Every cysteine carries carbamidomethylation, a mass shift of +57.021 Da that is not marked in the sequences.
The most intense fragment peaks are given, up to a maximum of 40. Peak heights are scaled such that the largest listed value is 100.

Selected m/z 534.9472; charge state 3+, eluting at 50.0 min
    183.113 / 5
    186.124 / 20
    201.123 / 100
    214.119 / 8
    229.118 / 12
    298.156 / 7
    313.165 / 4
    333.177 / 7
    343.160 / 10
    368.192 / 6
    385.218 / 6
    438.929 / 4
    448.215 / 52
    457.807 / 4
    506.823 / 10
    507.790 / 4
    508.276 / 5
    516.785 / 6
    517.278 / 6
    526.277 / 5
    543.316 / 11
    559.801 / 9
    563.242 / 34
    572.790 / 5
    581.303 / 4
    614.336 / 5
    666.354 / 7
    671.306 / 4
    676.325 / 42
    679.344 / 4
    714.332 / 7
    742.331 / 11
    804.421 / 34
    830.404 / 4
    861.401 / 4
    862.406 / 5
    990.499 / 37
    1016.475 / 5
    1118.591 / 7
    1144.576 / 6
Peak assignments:
- 448.215: y4
- 563.242: y5 +D
- 676.325: y6 +I
- 804.421: y7 +K
- 990.499: y8 +W
- 581.303: y9^2 +K(carb)
- 229.118: b2 +DI
- 343.160: b3 +N
- 1144.576: y9-NH3
- 572.790: y9-NH3^2
- 679.344: y11-NH3^2
- 201.123: a2
- 186.124: int. NV-CO
- 214.119: int. NV
- 385.218: int. NVK(carb)
Rank 1: DINVK(carb)WKIDGSER
Est. probability: 0.60
Next best: (carb)-DINVKWKIDGSER, probability 0.20; other, probability 0.20
Precursor neutral mass: 1601.820 Da

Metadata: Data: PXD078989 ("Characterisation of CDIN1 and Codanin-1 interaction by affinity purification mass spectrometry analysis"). The biological material was derived from Homo sapiens. Recorded for this sample: strain: HUDEP-2. Protease for the digest: trypsin. Note that the data were acquired on Q Exactive with HCD fragmentation.